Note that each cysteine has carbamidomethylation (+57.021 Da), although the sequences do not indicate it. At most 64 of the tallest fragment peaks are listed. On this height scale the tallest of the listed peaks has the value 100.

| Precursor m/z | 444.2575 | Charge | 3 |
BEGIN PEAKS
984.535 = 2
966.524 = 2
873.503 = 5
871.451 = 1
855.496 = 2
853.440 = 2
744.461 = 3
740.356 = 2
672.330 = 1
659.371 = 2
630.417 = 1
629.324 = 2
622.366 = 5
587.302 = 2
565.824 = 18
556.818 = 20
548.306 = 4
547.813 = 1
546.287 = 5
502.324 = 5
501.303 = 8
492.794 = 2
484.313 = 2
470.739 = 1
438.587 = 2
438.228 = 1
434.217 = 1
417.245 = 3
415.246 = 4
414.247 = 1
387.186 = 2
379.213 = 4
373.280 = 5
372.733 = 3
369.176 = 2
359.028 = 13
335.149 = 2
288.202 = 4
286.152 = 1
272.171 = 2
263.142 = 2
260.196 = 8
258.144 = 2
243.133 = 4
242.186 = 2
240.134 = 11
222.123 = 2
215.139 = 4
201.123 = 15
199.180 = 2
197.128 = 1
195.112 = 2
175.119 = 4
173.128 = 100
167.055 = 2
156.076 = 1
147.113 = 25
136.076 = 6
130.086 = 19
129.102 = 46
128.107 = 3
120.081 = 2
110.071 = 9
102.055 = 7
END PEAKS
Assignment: SLEKENKELLK
Estimated probability: 0.99
Molecular formula: C58H103N15O20
Backbone bonds with an ion: 10 of 10
Organism: Homo sapiens
Neutral mass: 1329.751 Da
Order not shown by the fragments: none
Assigned peaks:
147.113  y1
260.196  y2
373.280  y3
502.324  y4
630.417  y5
744.461  y6
372.733  y6 2+
873.503  y7
501.303  y8 2+
565.824  y9 2+
622.366  y10 2+
415.246  y10 3+
201.123  b2
587.302  b5
129.102  y1-H2O
130.086  y1-NH3
242.186  y2-H2O
484.313  y4-H2O
855.496  y7-H2O
492.794  y8-NH3 2+
556.818  y9-H2O 2+
470.739  b8-H2O 2+
173.128  a2
215.139  int(LE-CO)
240.134  int(EK-H2O)
243.133  int(LE)
258.144  int(EK)
369.176  int(EKE-H2O)
387.186  int(EKE)
102.055  imm(E)

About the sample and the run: Material from Homo sapiens was analysed. Digestion: trypsin. Peptides were fragmented with HCD.